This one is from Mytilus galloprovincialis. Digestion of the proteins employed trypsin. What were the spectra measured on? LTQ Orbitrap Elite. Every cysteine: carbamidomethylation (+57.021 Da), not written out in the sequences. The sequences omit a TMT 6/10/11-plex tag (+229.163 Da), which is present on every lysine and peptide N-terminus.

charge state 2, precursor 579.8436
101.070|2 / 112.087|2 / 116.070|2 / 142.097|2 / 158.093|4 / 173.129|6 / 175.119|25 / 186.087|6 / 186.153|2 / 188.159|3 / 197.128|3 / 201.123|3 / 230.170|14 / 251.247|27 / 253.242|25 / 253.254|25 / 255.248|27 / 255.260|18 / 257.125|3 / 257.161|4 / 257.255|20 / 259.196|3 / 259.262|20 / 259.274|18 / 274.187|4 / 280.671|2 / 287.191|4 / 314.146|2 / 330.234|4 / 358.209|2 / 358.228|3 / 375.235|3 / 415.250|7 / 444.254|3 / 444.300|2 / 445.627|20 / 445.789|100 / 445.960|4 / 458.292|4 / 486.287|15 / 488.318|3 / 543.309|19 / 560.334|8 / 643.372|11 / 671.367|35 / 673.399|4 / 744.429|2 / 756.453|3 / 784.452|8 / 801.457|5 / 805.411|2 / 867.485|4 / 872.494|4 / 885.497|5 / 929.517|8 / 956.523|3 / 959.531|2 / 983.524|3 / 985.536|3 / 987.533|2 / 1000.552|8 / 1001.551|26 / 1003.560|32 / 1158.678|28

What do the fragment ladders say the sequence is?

Neutral precursor mass: 1157.673 Da, from m/z 579.8436 at charge 2+.

y ladder as read from the C-terminus, with water plus a proton (19.018) as the base:
y1 175.119: +156.101 = R
y2 274.187: +99.068 = V
y3 375.235: +101.048 = T
y4 488.318: +113.083 = L/I
y6 673.399: +185.081 = a gap that may be A + N, or G + Q (this step gives no order)
y7 744.429: +71.030 = A
y8 801.457: +57.028 = G
y9 872.494: +71.037 = A
Spacing between the final y ion and MH+: 286.19 = G with the terminal +229.16

Take a proton (1.007) as the start and read the b series from the N-terminus:
b1 287.191: +286.184 = G with the terminal +229.16
b2 358.228: +71.037 = A
b3 415.250: +57.022 = G
b4 486.287: +71.037 = A
b5 543.309: +57.022 = G
b6 671.367: +128.058 = Q
b7 784.452: +113.085 = L/I
b8 885.497: +101.045 = T
MH+ less water exceeds the last b ion by 255.17, corresponding to a gap that may be R + V (this step gives no order)

GAGAGQLTVR, calculated mass 1157.672 Da, is the peptide that was matched. Note that the steps do not separate L from I.

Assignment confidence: high
Fragment assignments: imm(Q) 101.07; imm(R-NH3) 112.09; y1-NH3 158.09; y1 175.12; GAG internal 186.09; tag ion 230.17; AGQ internal 257.13; y2-NH3 257.16; a1 259.20; y2 274.19; b1 287.19; GAGQ internal 314.15; a2 330.23; y3-NH3 358.21; b2 358.23; y3 375.24; b3 415.25; a4 458.29; b4 486.29; y4 488.32; b5 543.31; a6 643.37; b6 671.37; y6 673.40; y7 744.43; a7 756.45; b7 784.45; y8 801.46; b8-H2O 867.49; y9 872.49; b8 885.50; precursor 1158.68